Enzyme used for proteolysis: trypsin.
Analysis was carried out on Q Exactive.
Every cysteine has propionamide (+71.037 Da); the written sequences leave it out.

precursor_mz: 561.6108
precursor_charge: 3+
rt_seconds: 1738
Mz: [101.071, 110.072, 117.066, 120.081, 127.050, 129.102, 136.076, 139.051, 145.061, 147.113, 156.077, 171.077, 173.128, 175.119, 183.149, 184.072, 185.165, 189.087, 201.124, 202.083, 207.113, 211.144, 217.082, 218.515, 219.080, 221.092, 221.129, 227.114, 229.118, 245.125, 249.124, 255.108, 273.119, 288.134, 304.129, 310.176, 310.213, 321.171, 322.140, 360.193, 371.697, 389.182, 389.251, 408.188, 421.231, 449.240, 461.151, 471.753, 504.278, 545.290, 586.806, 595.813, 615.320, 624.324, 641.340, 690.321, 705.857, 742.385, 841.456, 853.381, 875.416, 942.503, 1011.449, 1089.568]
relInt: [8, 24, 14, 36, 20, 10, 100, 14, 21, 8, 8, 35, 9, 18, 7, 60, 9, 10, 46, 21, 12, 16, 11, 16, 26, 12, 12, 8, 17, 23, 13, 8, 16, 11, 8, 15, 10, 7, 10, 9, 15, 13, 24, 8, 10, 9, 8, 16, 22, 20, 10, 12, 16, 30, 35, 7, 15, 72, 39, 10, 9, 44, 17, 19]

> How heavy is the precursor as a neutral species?
The neutral mass is 1681.811 Da, from (m/z − 1.00728) × 3.

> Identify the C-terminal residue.
Arginine (R).

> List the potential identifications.
GSGAYGTFTVTHDITR
Confidence: 0.99

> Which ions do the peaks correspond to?
175.119 = y1; 389.251 = y3; 504.278 = y4; 641.340 = y5; 321.171 = y5 2+; 742.385 = y6; 371.697 = y6 2+; 841.456 = y7; 421.231 = y7 2+; 942.503 = y8; 471.753 = y8 2+; 1089.568 = y9; 545.290 = y9 2+; 595.813 = y10 2+; 624.324 = y11 2+; 705.857 = y12 2+; 145.061 = b2; 202.083 = b3; 273.119 = b4; 586.806 = y10-H2O 2+; 615.320 = y11-H2O 2+; 127.050 = b2-H2O; 184.072 = b3-H2O; 255.108 = b4-H2O; 117.066 = a2; 245.125 = a4; 173.128 = internal TV-CO; 201.124 = internal TV; 221.092 = internal YG; 221.129 = internal TF-CO; 229.118 = internal DI; 249.124 = internal TF; 304.129 = internal YGT-H2O; 322.140 = internal YGT; 449.240 = internal TFTV; 110.072 = imm H; 120.081 = imm F; 136.076 = imm Y

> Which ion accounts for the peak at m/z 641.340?
It is y5 at m/z 641.340: the last 5 residues (HDITR), charge 1+.

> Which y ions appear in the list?
y1, y3, y4, y5, y6, y7, y8, y9, y10, y11 and y12.

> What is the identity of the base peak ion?
You are looking at imm Y at m/z 136.076, which corresponds to the immonium ion of tyrosine.